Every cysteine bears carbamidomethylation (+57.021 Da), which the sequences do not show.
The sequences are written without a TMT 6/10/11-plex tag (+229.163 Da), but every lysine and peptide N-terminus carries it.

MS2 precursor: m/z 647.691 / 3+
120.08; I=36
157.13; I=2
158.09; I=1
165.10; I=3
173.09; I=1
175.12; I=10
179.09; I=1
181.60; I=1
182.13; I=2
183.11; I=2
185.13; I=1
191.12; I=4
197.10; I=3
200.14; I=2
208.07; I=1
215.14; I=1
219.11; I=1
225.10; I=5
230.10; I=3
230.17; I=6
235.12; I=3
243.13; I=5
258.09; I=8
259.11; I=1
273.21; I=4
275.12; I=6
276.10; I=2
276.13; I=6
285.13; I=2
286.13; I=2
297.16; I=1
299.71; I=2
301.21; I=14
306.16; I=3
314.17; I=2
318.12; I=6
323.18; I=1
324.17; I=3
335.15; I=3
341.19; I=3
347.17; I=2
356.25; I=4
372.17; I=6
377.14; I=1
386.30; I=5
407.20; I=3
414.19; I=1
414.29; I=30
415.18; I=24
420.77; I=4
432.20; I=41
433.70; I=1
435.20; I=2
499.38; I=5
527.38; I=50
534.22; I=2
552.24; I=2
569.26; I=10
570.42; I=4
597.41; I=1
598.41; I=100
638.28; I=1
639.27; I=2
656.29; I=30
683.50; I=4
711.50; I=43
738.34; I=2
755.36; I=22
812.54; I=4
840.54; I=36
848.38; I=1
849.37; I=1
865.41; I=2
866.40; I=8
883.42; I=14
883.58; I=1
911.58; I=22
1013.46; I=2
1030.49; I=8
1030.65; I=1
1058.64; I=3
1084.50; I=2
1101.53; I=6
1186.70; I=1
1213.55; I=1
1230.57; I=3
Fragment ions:
| m/z | ion |
|---|---|
| 120.08 | F immonium |
| 157.13 | internal-LA-CO |
| 158.09 | y1-NH3 |
| 175.12 | y1 |
| 185.13 | internal-LA |
| 191.12 | internal-AF-CO |
| 197.10 | internal-SH-CO |
| 215.14 | internal-LE-CO |
| 219.11 | internal-AF |
| 225.10 | internal-SH |
| 230.10 | internal-PC-CO |
| 230.17 | tag ion |
| 235.12 | internal-HP |
| 243.13 | internal-LE |
| 258.09 | internal-PC |
| 273.21 | a1 |
| 276.13 | internal-FQ |
| 285.13 | y4++ |
| 301.21 | b1 |
| 306.16 | internal-VSH-H2O |
| 314.17 | internal-ALE |
| 318.12 | y2-NH3 |
| 324.17 | internal-VSH |
| 335.15 | y2 |
| 347.17 | internal-AFQ |
| 386.30 | a2 |
| 414.19 | y3-H2O |
| 414.29 | b2 |
| 415.18 | y3-NH3 |
| 432.20 | y3 |
| 433.70 | y7-NH3++ |
| 499.38 | a3 |
| 527.38 | b3 |
| 552.24 | y4-NH3 |
| 569.26 | y4 |
| 570.42 | a4 |
| 598.41 | b4 |
| 638.28 | y5-H2O |
| 639.27 | y5-NH3 |
| 656.29 | y5 |
| 683.50 | a5 |
| 711.50 | b5 |
| 738.34 | y6-NH3 |
| 755.36 | y6 |
| 812.54 | a6 |
| 840.54 | b6 |
| 865.41 | y7-H2O |
| 866.40 | y7-NH3 |
| 883.42 | y7 |
| 883.58 | a7 |
| 911.58 | b7 |
| 1013.46 | y8-NH3 |
| 1030.49 | y8 |
| 1030.65 | a8 |
| 1058.64 | b8 |
| 1084.50 | y9-NH3 |
| 1101.53 | y9 |
| 1186.70 | b9 |
| 1213.55 | y10-NH3 |
| 1230.57 | y10 |
Putative IDs:
#1 ALLALEAFQVSHPCR | 0.99
PTMs: only the fixed ones | Molecular formula: C84[13C]4H142N23[15N]O23S | Calculated monoisotopic mass: 1940.0505 Da | Explained intensity: 92% | Cleavages seen: 14 of 14 | Source protein: Maleylacetoacetate isomerase (Gstz1, P57113) | Residues the ladder does not order: none

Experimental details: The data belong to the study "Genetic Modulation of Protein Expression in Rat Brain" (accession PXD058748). The sample was taken from Rattus norvegicus. The sample: material: whole brain. For digestion, trypsin was used. Instrument = Orbitrap Fusion; fragmentation = HCD.